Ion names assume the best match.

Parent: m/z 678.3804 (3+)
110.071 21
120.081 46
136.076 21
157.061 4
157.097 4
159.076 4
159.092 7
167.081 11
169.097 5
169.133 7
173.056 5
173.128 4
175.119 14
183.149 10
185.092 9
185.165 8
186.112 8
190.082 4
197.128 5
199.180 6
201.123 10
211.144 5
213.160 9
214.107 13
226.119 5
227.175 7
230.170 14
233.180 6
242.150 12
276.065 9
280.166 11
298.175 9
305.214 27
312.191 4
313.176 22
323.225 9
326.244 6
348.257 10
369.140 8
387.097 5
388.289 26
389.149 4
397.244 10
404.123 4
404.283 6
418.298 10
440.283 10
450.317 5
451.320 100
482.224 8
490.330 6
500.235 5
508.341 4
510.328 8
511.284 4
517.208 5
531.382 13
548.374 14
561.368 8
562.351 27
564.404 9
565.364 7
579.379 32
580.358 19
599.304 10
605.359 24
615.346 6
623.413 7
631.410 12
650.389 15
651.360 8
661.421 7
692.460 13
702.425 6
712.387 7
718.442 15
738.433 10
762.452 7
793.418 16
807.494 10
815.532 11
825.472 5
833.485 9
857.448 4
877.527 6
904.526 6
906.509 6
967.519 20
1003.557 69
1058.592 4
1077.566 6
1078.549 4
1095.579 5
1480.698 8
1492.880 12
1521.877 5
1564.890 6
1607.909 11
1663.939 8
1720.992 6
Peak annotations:
ion	m/z
y1 +K(+304.21)	451.320
y2 +Q	579.379
y3 +I	692.460
y4 +D	807.494
y5 +C(+57.02)	967.519
y6 +Q	1095.579
b5	500.235
b6 +V	599.304
b7 +L	712.387
b8 +L	825.472
y2-H2O	561.368
y2-NH3	562.351
y6-H2O	1077.566
y6-NH3	1078.549
b4-H2O	369.140
b5-H2O	482.224
int. PSI-H2O	280.166
int. PSI	298.175
int. IVL	326.244
int. C(+57.02)DI	389.149
int. PSIV	397.244
int. QC(+57.02)D	404.123
int. PSIVL	510.328
int. LQC(+57.02)D	517.208
int. PSIVLL	623.413
cleaved tag	305.214
Peptide matches:
* SDPSIVLLLQC(+57.02)DIQK(+304.21), probability 0.99
Modifications: carbamidomethylation on C11 and a TMTpro tag on K15; Molecular formula: C83[13C]7H154N20[15N]2O28S; Error: -0.3 ppm; Matched intensity: 32%; Species: Rattus norvegicus

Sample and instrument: Sample origin: Rattus norvegicus. Proteolytic enzyme: trypsin. Spectra from Q Exactive HF.